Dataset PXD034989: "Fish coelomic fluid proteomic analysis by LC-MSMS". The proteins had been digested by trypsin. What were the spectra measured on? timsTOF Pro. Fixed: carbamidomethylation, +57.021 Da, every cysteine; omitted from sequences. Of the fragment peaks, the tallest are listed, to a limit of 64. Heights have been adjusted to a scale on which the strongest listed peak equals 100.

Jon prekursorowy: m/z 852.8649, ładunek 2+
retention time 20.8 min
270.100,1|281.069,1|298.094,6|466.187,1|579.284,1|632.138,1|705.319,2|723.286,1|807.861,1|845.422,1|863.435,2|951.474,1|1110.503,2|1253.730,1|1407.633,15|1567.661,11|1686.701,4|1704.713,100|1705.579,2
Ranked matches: {"HCPAECSGQVFQER": "90%"}
Calculated mass: 1703.7144 Da; Precursor error: +0.5 ppm; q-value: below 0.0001; Measured neutral mass: 1703.715 Da; Order taken from the database: P3-A4, C6-S7, G8-V10, F11-R14
What each peak is: 1704.713 [precursor+], 1407.633 [y12+], 1567.661 [y13+], 298.094 [b2+], 1110.503 [y9+], 863.435 [y7+], 466.187 [b4+], 270.100 [a2+], 845.422 [y7-H2O+], 579.284 [y4+]